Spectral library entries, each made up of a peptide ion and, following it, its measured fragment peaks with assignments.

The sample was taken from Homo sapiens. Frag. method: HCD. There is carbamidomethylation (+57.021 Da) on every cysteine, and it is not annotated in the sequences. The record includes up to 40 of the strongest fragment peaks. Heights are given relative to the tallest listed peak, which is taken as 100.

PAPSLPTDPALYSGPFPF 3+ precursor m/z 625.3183
```
#1 120.081 3 <immonium F>
#2 136.076 16 <immonium Y>
#3 141.103 6 <a2+>
#4 155.082 4 <int(GP)>
#5 167.082 4 <int(PS-H2O)>
#6 169.098 11 <b2+>
#7 185.093 3 <int(PS)>
#8 217.134 14
#9 242.114 5 <int(SGP)>
#10 245.129 3 <y2-H2O+>
#11 263.140 100 <y2+>
#12 280.166 11 <int(PSL-H2O)>
#13 282.184 5 <int(PAL)>
#14 296.125 6 <int(PTD-H2O)>
#15 298.177 5 <int(PSL)>
#16 314.135 11 <int(PTD)>
#17 335.172 4 <b4-H2O+>
#18 351.204 3
#19 353.185 4 <b4+>
#20 361.188 7
#21 371.172 4
#22 381.196 3
#23 389.183 4 <int(SGPF)>
#24 438.272 6 <a5+>
#25 438.727 7
#26 448.256 14 <b5-H2O+>
#27 466.268 17 <b5+>
#28 482.226 5 <int(PTDPA)>
#29 524.252 5
#30 552.246 4
#31 564.282 3 <y5+>
#32 595.309 6 <int(PTDPAL)>
#33 611.305 11 <int(PSLPTD)>
#34 651.315 3 <y6+>
#35 761.384 4 <b8-H2O+>
#36 779.395 20 <b8+>
#37 814.379 3 <y7+>
#38 929.474 3 <b10-H2O+>
#39 947.485 16 <b10+>
#40 1060.570 9 <b11+>
```
Confidence: high

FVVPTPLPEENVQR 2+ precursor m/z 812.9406
```
#1 101.072 11 <immonium Q>
#2 102.056 8 <immonium E>
#3 110.072 37
#4 120.081 52 <immonium F>
#5 129.103 44
#6 130.087 8
#7 136.076 31
#8 143.118 9
#9 147.113 14
#10 171.113 26 <int(PT-CO)>
#11 175.120 28 <y1+>
#12 181.098 9 <int(PT-H2O)>
#13 183.150 33 <int(PL-CO)>
#14 187.145 14
#15 197.129 10 <int(VP)>
#16 199.108 26 <int(PT)>
#17 201.124 12
#18 211.145 25 <int(PL)>
#19 215.140 14
#20 219.150 55 <a2+>
#21 235.108 11
#22 242.151 7
#23 247.145 88 <b2+>
#24 260.108 10
#25 278.151 8
#26 298.178 8 <int(VPT)>
#27 346.214 9 <b3+>
#28 409.248 8 <int(PTPL)>
#29 436.219 43 <y7++>
#30 541.287 23 <y9++>
#31 632.830 10
#32 645.331 10 <y5+>
#33 866.492 9
#34 871.429 100 <y7+>
#35 969.506 16
#36 984.517 8 <y8+>
#37 1081.567 73 <y9+>
#38 1117.524 10
#39 1182.614 10 <y10+>
#40 1279.667 91 <y11+>
```
Confidence: high

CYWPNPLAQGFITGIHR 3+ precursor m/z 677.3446
```
#1 110.071 40 <immonium H>
#2 120.080 100 <immonium F>
#3 129.102 47
#4 130.064 18
#5 132.101 35
#6 133.043 18 <a1+>
#7 133.086 19
#8 136.075 50 <immonium Y>
#9 147.112 13
#10 157.133 14 <int(LA-CO)>
#11 159.091 64 <immonium W>
#12 159.112 17
#13 171.112 6 <int(GI)>
#14 175.118 25 <y1+>
#15 183.148 18
#16 185.128 6 <int(LA)>
#17 187.107 12
#18 199.107 11
#19 201.110 10
#20 205.096 6 <int(GF)>
#21 212.102 28 <int(PN)>
#22 227.101 9
#23 233.090 11
#24 245.129 6
#25 285.133 11
#26 296.104 65 <a2+>
#27 324.100 37 <b2+>
#28 430.186 6
#29 482.278 14 <y4+>
#30 510.178 21 <b3+>
#31 583.330 28 <y5+>
#32 595.265 18
#33 655.368 16 <y12++>
#34 696.409 17 <y6+>
#35 721.273 17 <b5+>
#36 843.479 6 <y7+>
#37 900.499 34 <y8+>
#38 1028.561 21 <y9+>
#39 1099.596 19 <y10+>
#40 1309.725 13 <y12+>
```
Confidence: fairly high

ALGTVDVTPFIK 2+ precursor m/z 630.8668
```
#1 185.129 41 <b2+>
#2 215.139 9
#3 225.098 14
#4 228.134 7
#5 240.133 8
#6 242.149 8 <b3+>
#7 260.196 8 <y2+>
#8 302.150 7
#9 311.171 7
#10 315.146 20
#11 325.188 9 <b4-H2O+>
#12 343.198 17 <b4+>
#13 386.182 25
#14 389.251 28
#15 396.265 7
#16 424.254 7 <b5-H2O+>
#17 459.256 16 <int(TPFI)>
#18 502.333 30
#19 504.319 70 <y4+>
#20 515.156 14
#21 529.255 39
#22 529.797 9 <y10-H2O++>
#23 605.365 26 <y5+>
#24 612.380 7
#25 613.150 12
#26 615.420 7
#27 621.861 7 <p-H2O++>
#28 704.431 24 <y6+>
#29 730.444 23
#30 746.325 16
#31 819.461 92 <y7+>
#32 824.404 19
#33 918.528 51 <y8+>
#34 960.447 36
#35 1013.496 8
#36 1019.577 15 <y9+>
#37 1029.530 15
#38 1057.500 24
#39 1058.587 20 <y10-H2O+>
#40 1076.598 100 <y10+>
```
Confidence: high

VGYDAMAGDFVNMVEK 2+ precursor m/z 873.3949
```
#1 101.071 14
#2 102.055 7 <immonium E>
#3 110.072 23
#4 120.081 50 <immonium F>
#5 129.102 37 <a2+>
#6 130.086 29 <y1-NH3+>
#7 136.076 100 <immonium Y>
#8 147.113 29 <y1+>
#9 159.091 15
#10 169.134 8
#11 185.165 7
#12 197.128 7
#13 201.123 15 <int(VE-CO)>
#14 229.118 15 <int(VE)>
#15 244.092 7 <int(AGD)>
#16 244.166 21
#17 245.058 7
#18 258.145 17 <y2-H2O+>
#19 259.092 7
#20 276.155 17 <y2+>
#21 279.098 17 <int(YD)>
#22 316.094 12
#23 336.119 28 <int(GYD)>
#24 375.221 14 <y3+>
#25 407.156 20 <int(GYDA)>
#26 435.187 17 <b4+>
#27 620.306 22 <y5+>
#28 719.363 14 <y6+>
#29 833.913 15
#30 866.436 19 <y7+>
#31 963.457 7 <y8-H2O+>
#32 981.454 7 <y8+>
#33 1035.485 8
#34 1038.494 61 <y9+>
#35 1040.497 15
#36 1109.530 61 <y10+>
#37 1240.569 28 <y11+>
#38 1311.591 15 <y12+>
#39 1312.616 7
#40 1427.629 7
```
Confidence: high